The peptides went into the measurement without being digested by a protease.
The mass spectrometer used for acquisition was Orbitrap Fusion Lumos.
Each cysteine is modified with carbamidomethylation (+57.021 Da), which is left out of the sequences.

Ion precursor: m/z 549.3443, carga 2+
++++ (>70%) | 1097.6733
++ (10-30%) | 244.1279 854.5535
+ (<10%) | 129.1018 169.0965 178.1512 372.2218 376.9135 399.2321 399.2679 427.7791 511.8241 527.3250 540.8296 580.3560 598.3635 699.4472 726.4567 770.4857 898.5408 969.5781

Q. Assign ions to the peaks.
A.
244.1279 → y3+ +PAG
372.2218 → y4+ +K
699.4472 → y7+ +KAK
770.4857 → y8+ +A
898.5408 → y10+ +GA
969.5781 → y11+ +A
399.2321 → b5+
527.3250 → b6+ +K
598.3635 → b7+ +A
726.4567 → b8+ +K
854.5535 → b9+ +K
427.7791 → b9++
511.8241 → b11++ +PA
580.3560 → b7-H2O+
540.8296 → precursor-NH3++
1097.6733 → precursor+
399.2679 → int. AKAK

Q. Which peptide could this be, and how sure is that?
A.
1. KAGAAKAKKPAG: 99%

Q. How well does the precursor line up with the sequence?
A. The calculated m/z is 549.3431, so the error is +2.2 ppm.

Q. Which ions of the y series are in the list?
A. y3, y4, y7, y8, y10 and y11.

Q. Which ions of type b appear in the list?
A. b5, b6, b7, b8, b9 and b11.